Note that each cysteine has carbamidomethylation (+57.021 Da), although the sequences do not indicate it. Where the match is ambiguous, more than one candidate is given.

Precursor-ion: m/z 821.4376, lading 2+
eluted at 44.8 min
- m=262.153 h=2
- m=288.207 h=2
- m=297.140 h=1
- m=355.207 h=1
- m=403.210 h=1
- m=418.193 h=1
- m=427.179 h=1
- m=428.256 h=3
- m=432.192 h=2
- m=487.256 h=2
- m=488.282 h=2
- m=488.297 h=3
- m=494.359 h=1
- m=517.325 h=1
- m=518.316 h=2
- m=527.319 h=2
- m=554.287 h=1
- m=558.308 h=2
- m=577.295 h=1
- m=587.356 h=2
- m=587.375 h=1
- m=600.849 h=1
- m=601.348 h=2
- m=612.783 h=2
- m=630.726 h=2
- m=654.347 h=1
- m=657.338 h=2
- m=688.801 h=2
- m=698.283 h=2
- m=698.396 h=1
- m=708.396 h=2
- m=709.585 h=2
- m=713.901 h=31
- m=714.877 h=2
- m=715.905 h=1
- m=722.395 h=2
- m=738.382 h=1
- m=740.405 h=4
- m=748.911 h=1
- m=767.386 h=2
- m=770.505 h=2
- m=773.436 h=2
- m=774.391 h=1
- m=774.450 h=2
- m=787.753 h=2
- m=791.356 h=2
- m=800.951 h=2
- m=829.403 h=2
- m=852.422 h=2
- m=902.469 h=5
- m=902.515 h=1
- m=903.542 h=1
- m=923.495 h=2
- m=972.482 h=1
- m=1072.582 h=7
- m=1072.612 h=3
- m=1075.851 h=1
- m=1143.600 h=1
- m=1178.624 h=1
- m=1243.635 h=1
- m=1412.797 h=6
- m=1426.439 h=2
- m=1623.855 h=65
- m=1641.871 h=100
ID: QSPEKGLEWVAEIR 99%
Calculated monoisotopic mass: 1640.8522 Da
Mass error: +5.1 ppm
Intensity explained: 52%
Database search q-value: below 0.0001
Order not shown by the fragments: Q1-S2, P3-E4, G6-L7, A11-E12, I13-R14
Explained peaks: 288.207 y(2) | 488.282 y(4) | 587.356 y(5) | 600.849 y(10) 2+ | 601.348 y(10) 2+ 13C | 713.901 y(12) 2+ | 722.395 b(7)-H2O | 740.405 b(7) | 748.911 y(13)-NH3 2+ | 773.436 y(6) | 852.422 b(8)-NH3 | 902.469 y(7) | 1072.582 y(9) | 1641.871 parent

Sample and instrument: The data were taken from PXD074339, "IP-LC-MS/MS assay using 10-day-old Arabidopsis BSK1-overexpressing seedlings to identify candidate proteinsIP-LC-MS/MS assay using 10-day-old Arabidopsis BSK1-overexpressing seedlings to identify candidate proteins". The biological source of the sample is Arabidopsis thaliana. Sample details: material: seedlings; time: 10 days; extract: anti-GFP immunoprecipitation. Protein cleavage by trypsin. Mass spectrometer timsTOF Pro, fragmentation CID.